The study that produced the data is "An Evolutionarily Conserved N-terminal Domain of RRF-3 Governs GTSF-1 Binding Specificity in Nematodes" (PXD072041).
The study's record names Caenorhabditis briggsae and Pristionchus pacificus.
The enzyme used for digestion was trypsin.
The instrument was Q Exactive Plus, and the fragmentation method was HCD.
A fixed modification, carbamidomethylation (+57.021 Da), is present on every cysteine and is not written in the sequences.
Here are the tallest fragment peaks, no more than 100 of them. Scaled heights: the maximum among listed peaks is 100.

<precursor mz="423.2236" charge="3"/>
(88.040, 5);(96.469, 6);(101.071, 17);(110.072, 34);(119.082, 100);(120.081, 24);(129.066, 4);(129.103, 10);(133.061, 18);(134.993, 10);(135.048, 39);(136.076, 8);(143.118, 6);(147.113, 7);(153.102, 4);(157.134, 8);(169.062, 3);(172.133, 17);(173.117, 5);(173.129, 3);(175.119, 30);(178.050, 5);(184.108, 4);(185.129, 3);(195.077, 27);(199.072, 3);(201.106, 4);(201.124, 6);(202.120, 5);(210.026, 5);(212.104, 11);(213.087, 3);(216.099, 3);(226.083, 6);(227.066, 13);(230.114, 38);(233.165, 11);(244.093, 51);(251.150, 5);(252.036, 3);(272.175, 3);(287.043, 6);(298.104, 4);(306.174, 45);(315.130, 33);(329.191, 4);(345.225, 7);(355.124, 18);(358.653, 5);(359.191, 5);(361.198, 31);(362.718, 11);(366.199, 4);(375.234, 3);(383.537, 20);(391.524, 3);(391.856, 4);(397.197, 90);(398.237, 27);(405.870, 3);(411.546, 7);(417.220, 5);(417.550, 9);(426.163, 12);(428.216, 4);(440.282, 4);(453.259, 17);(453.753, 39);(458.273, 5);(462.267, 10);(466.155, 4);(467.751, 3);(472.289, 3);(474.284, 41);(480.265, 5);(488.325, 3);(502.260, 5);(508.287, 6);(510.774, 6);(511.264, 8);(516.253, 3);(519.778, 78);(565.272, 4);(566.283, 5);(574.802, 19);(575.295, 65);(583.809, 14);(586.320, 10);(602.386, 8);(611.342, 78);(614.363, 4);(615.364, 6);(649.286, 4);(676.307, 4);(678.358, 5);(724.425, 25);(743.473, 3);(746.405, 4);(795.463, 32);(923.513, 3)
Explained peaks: y(1) = 175.119; y(2) = 361.198; y(3) = 474.284; y(4) = 611.342; y(4) 2+ = 306.174; y(5) = 724.425; y(5) 2+ = 362.718; y(6) = 795.463; y(6) 2+ = 398.237; y(7) = 923.513; y(7) 2+ = 462.267; y(8) 2+ = 519.778; y(9) 2+ = 583.809; b(2) = 230.114; y(7)-NH3 2+ = 453.753; y(8)-H2O 2+ = 510.774; y(8)-NH3 2+ = 511.264; y(9)-H2O 2+ = 574.802; y(9)-NH3 2+ = 575.295; b(2)-H2O = 212.104; b(2)-NH3 = 213.087; a(2) = 202.120; precursor-H2O 3+ = 417.220; precursor-NH3 3+ = 417.550; int(AI-CO) = 157.134; int(AI) = 185.129; int(QD-CO) = 216.099; int(QD) = 244.093; int(IH) = 251.150; int(DQA) = 315.130; int(DQAI) = 428.216; imm D = 88.040; imm Q = 101.071; imm H = 110.072
Hits:
* TQDQAIHLWR - 0.99
Formula: C56H86N18O16; Theoretical neutral mass: 1266.6469 Da; Precursor error: +1.6 ppm; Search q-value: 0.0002; Observed mass: 1266.649 Da; Residues whose order the peaks leave open: none